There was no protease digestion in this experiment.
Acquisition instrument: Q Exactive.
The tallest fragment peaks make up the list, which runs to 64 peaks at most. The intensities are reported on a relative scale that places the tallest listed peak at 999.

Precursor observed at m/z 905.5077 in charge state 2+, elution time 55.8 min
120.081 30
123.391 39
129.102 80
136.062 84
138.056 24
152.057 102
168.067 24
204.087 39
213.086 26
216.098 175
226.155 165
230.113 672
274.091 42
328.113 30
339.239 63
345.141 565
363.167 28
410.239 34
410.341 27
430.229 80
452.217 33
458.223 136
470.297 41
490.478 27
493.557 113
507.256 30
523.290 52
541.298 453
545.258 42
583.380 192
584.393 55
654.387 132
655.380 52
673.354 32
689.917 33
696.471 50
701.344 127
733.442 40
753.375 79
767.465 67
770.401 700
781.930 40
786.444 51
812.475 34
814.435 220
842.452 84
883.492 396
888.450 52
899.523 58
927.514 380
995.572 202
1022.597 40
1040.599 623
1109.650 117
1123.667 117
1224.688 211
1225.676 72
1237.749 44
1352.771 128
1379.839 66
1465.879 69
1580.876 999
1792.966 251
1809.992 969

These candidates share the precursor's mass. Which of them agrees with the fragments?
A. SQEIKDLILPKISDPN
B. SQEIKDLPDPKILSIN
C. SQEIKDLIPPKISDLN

(A)
Matches among the b and y ions: 19 for A, 11 for B and 13 for C.

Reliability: 99%
Peak labels:
| m/z | ion |
|---|---|
| 213.086 | y2-NH3 |
| 216.098 | b2 |
| 226.155 | internal PK |
| 230.113 | y2 |
| 328.113 | b3-NH3 |
| 339.239 | internal LPK |
| 345.141 | b3 |
| 430.229 | a4 |
| 458.223 | b4 |
| 470.297 | internal IKDL |
| 541.298 | internal PKISD |
| 545.258 | y5 |
| 673.354 | y6 |
| 689.917 | b12 2+ |
| 701.344 | b6 |
| 733.442 | b13 2+ |
| 753.375 | y7-NH3 |
| 770.401 | y7 |
| 781.930 | b14-H2O 2+ |
| 814.435 | b7 |
| 883.492 | y8 |
| 899.523 | a8 |
| 927.514 | b8 |
| 1022.597 | b9-H2O |
| 1040.599 | b9 |
| 1109.650 | y10 |
| 1224.688 | y11 |
| 1352.771 | y12 |
| 1465.879 | b13 |
| 1580.876 | b14 |
| 1809.992 | precursor |